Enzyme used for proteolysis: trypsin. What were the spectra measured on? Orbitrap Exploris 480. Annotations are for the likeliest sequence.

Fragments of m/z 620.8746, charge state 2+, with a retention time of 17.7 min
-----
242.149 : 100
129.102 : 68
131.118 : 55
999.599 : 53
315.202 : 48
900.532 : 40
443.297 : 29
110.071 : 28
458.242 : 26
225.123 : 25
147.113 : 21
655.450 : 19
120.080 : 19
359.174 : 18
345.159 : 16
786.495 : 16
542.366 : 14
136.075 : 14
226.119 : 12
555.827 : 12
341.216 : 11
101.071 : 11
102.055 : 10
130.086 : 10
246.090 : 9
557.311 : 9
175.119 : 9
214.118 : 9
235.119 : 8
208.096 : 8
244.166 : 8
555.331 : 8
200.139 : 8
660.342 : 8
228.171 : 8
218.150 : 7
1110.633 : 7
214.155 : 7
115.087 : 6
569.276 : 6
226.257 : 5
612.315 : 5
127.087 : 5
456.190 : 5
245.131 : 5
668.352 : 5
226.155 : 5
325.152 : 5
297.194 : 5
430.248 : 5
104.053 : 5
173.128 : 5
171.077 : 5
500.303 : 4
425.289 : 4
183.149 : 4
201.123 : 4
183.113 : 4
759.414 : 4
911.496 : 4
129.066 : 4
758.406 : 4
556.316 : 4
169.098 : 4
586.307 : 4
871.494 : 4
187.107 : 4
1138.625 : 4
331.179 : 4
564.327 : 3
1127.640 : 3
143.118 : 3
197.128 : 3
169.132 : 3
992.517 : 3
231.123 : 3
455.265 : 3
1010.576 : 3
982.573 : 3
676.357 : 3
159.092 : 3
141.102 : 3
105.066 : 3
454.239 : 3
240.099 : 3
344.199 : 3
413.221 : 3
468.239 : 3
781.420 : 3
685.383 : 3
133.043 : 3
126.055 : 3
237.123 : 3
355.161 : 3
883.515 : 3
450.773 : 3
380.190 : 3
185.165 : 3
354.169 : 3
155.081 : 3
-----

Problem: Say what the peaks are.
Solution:
| m/z | ion |
|---|---|
| 101.071 | immonium Q |
| 104.053 | immonium M |
| 129.102 | y1-H2O |
| 130.086 | y1-NH3 |
| 141.102 | internal PA-CO |
| 147.113 | y1 |
| 169.098 | internal PA |
| 200.139 | y2-H2O |
| 201.123 | y2-NH3 |
| 214.118 | internal VN |
| 214.155 | a2 |
| 218.150 | y2 |
| 225.123 | b2-NH3 |
| 226.155 | internal KP |
| 228.171 | internal VK |
| 242.149 | b2 |
| 245.131 | internal ML |
| 246.090 | internal NM |
| 297.194 | y3-H2O |
| 315.202 | y3 |
| 341.216 | b3 |
| 344.199 | internal MLV |
| 345.159 | internal VNM |
| 359.174 | internal NML |
| 425.289 | y4-H2O |
| 443.297 | y4 |
| 450.773 | y8^2 |
| 455.265 | b4 |
| 458.242 | internal VNML |
| 500.303 | y9^2 |
| 542.366 | y5 |
| 564.327 | y10^2 |
| 569.276 | b5-NH3 |
| 586.307 | b5 |
| 655.450 | y6 |
| 781.420 | b7-NH3 |
| 786.495 | y7 |
| 900.532 | y8 |
| 982.573 | y9-NH3 |
| 999.599 | y9 |
| 1110.633 | y10-NH3 |

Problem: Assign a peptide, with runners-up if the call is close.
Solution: LQVNMLVKPAK
Confidence: 99%

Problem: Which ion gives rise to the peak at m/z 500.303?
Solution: The peak at m/z 500.303 belongs to y9^2, i.e. the last 9 residues (VNMLVKPAK), charge 2+.

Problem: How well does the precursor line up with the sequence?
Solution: Calculated m/z: 620.8759; error: -2.1 ppm.